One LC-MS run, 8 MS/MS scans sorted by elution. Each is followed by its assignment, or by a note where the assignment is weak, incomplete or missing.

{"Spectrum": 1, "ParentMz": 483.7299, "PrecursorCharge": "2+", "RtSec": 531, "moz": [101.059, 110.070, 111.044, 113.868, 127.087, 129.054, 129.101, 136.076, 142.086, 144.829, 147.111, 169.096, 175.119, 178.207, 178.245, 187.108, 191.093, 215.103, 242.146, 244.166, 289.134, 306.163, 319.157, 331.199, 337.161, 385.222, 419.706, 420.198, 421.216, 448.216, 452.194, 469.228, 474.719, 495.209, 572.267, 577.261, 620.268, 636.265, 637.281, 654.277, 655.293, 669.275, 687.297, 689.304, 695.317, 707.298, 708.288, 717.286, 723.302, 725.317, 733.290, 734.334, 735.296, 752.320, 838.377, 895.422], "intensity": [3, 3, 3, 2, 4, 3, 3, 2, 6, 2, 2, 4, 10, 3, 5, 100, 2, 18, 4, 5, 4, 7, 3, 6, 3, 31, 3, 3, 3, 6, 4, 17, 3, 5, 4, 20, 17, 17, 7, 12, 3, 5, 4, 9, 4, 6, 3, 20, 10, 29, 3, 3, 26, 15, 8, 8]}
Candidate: AGIAGEDSPK with a sodium ion in place of a proton (+21.982 Da) (unlocalised) [very likely, 90%]
Ions assigned:
mz,ion
725.32,y(7)
636.27,b(7)
654.28,y(6)
723.30,b(8)
838.38,y(8)
895.42,y(9)
448.22,y(9)++
707.30,y(7)-H2O
331.20,y(3)
244.17,y(2)
242.15,b(3)
419.71,y(8)++
474.72,prec-H2O++
708.29,y(7)-NH3
147.11,y(1)

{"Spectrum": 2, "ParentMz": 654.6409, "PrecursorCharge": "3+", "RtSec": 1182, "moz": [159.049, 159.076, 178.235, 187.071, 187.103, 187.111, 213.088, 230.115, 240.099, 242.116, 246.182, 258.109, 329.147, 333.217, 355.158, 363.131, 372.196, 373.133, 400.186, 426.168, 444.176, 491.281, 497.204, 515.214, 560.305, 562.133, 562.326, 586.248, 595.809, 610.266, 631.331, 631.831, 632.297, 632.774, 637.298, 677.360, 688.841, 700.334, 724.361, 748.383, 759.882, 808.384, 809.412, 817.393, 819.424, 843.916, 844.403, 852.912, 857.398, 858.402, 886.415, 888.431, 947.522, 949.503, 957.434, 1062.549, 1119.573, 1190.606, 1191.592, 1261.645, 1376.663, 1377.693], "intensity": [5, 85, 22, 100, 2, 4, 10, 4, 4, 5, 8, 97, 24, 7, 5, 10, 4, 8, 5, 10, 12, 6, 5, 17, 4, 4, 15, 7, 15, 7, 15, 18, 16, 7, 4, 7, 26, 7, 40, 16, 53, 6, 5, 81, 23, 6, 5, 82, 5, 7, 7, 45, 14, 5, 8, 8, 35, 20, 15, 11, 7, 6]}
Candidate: ADADAAQQAASEAAAVAASTTA [likely, 80%] / something else [long shot, 20%]
Ions assigned:
mz,ion
187.07,b(2)
258.11,b(3)
159.08,a(2)
329.15,int ADAA
515.21,b(6)
1191.59,y(14)
444.18,b(5)
426.17,b(5)-H2O
373.13,b(4)
497.20,b(6)-H2O
240.10,b(3)-H2O
230.12,a(3)

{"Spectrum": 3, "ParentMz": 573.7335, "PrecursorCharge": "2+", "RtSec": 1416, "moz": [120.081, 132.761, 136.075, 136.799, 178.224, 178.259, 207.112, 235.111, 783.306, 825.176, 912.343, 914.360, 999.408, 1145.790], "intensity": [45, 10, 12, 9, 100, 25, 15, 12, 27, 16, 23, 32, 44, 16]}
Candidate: FSEAEVNDVD, carrying a sodium ion in place of a proton (+21.982 Da) at an undetermined site [toss-up, 40%] / something else [toss-up, 60%]
Ions assigned:
mz,ion
120.08,F immonium
914.36,b(8)
783.31,y(7)
912.34,y(8)
207.11,a(2)
235.11,b(2)

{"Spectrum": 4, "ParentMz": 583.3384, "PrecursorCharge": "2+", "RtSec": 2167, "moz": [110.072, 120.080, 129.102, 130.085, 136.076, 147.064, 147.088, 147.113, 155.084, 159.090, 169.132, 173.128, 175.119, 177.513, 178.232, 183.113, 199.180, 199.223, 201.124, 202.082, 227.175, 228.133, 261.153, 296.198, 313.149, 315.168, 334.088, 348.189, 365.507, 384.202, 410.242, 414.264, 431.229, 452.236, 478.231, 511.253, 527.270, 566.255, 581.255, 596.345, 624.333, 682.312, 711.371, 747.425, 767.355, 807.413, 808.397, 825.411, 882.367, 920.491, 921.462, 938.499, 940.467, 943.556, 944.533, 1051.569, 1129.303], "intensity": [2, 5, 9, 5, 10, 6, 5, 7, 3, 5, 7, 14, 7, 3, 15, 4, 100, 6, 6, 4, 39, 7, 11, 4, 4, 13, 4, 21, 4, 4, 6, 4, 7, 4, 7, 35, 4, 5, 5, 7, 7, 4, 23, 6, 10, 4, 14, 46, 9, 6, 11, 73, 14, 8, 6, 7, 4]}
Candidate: LIINSLYSNK isolated at M+1 [near certain, 99%]
PTMs: none
Molecular formula: C53H89N13O16
Theoretical neutral mass: 1163.6550 Da
Order not fixed by the main ion series: none
Ions assigned:
mz,ion
199.18,a(2)
938.50,y(8)
825.41,y(7)
227.18,b(2)
511.25,y(4)
711.37,y(6)
348.19,y(3)
173.13,int SL-CO
808.40,y(7)-NH3
315.17,int INS
921.46,y(8)-NH3
261.15,y(2)
136.08,Y immonium
129.10,y(1)-H2O
1051.57,y(9)
624.33,y(5)
478.23,int NSLY
147.11,y(1)
228.13,int IN
201.12,int SL
920.49,y(8)-H2O
130.09,y(1)-NH3
807.41,y(7)-H2O
183.11,int SL-H2O
202.08,int NS

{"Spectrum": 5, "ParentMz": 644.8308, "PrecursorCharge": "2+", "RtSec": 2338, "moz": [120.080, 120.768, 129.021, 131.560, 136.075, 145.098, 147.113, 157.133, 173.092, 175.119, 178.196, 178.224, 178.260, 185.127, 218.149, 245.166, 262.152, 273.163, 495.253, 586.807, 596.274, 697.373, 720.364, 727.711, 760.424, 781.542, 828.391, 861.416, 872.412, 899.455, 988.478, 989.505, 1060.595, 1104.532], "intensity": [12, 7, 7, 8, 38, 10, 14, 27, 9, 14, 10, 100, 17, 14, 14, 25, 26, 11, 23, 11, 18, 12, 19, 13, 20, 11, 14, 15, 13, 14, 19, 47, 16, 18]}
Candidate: ALDPDNLLNPGK, carrying a sodium ion in place of a proton (+21.982 Da) at an undetermined site [toss-up, 40%] / something else [toss-up, 60%]
Ions assigned:
mz,ion
989.51,y(9)
157.13,a(2)
495.25,y(9)++
988.48,b(9)
1104.53,y(10)
147.11,y(1)
185.13,b(2)

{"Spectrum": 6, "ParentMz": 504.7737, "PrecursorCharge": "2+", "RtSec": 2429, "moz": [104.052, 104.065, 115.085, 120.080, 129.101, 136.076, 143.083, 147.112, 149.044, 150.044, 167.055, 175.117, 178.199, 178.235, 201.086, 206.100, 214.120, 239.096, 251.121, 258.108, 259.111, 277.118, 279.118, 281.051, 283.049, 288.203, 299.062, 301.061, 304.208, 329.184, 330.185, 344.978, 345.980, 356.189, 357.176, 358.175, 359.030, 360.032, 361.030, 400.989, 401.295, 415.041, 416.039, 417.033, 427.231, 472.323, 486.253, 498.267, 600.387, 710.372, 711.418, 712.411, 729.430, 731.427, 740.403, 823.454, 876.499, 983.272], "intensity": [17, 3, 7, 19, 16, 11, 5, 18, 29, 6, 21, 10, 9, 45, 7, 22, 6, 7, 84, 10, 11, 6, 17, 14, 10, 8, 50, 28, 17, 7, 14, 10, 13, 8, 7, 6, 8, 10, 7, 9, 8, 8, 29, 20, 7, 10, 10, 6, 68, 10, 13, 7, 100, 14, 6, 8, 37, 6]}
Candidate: MFEGAALLR isolated at M+1 [near certain, 99%]
PTMs: none
Molecular formula: C45H74N12O12S
Theoretical neutral mass: 1006.5270 Da
Order not fixed by the main ion series: G4-A5
Ions assigned:
mz,ion
729.43,y(7)
251.12,a(2)
600.39,y(6)
876.50,y(8)
120.08,F immonium
104.05,M immonium
279.12,b(2)
711.42,y(7)-H2O
259.11,int FE-H2O
175.12,y(1)
258.11,int EGA
472.32,y(4)
401.30,y(3)
288.20,y(2)
712.41,y(7)-NH3
277.12,int FE
143.08,int AA

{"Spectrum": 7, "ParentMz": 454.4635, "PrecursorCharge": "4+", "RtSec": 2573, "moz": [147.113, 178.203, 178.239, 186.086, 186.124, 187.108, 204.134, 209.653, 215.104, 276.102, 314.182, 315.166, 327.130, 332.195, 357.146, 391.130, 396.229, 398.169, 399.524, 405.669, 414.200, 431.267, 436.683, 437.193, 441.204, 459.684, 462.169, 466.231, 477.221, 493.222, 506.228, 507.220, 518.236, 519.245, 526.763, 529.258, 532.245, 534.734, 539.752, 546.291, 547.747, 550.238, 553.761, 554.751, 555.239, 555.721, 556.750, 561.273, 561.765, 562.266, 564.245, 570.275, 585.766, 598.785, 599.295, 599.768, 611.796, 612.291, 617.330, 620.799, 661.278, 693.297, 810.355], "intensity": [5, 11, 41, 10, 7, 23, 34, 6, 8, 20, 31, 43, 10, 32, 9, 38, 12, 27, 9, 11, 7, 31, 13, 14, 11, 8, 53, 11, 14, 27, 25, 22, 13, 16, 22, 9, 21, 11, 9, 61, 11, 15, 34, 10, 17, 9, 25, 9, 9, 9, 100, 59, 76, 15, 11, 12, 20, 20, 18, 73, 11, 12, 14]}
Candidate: no peptide assigned

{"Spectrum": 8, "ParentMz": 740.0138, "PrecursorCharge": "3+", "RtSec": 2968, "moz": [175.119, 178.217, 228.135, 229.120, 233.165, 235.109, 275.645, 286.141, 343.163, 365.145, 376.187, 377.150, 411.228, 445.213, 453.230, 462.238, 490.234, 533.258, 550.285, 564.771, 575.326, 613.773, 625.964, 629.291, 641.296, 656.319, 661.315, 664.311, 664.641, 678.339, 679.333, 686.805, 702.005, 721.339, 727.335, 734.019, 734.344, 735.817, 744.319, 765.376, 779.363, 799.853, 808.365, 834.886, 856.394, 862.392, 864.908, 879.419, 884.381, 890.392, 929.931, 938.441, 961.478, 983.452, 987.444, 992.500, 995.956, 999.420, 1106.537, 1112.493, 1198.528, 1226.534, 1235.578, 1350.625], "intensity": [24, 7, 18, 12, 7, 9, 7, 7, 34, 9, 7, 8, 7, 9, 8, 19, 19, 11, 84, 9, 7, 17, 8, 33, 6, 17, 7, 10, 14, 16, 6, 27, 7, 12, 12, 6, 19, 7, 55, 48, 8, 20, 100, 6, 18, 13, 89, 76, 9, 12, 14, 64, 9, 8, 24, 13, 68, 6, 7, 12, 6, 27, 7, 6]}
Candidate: GGLDFLKDDENINSQPFMR plus a sodium ion in place of a proton (+21.982 Da), site not determined [very likely, 90%]
Ions assigned:
mz,ion
808.37,y(13)++
864.91,y(14)++
550.29,y(4)
879.42,y(7)
995.96,y(16)++
938.44,y(15)++
744.32,y(12)++
765.38,y(6)
343.16,b(4)
1226.53,b(11)
686.81,y(11)++
175.12,y(1)
987.44,y(16)-NH3++
799.85,y(13)-NH3++
490.23,b(5)
734.34,prec-NH3+++
462.24,a(5)
228.14,b(3)
856.39,y(14)-NH3++
613.77,b(11)++
678.34,y(5)
664.64,y(16)+++ isotope
929.93,y(15)-NH3++
992.50,y(8)
862.39,y(7)-NH3
229.12,int LD
1112.49,b(10)
727.34,b(13)++
533.26,y(4)-NH3
664.31,y(16)+++
453.23,y(3)
983.45,b(9)
661.32,y(5)-NH3
376.19,int LDF
1106.54,y(9)
286.14,int GLD
275.65,y(4)++
702.01,y(17)+++
1235.58,y(10)
734.02,prec-H2O+++
834.89,b(15)++

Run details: organism=Pyropia haitanensis. Experimental condition: material: thalli; treatment: hydrated (control). The proteins were cleaved with trypsin. Tandem mass spectra were obtained on Orbitrap Fusion Lumos by means of HCD fragmentation.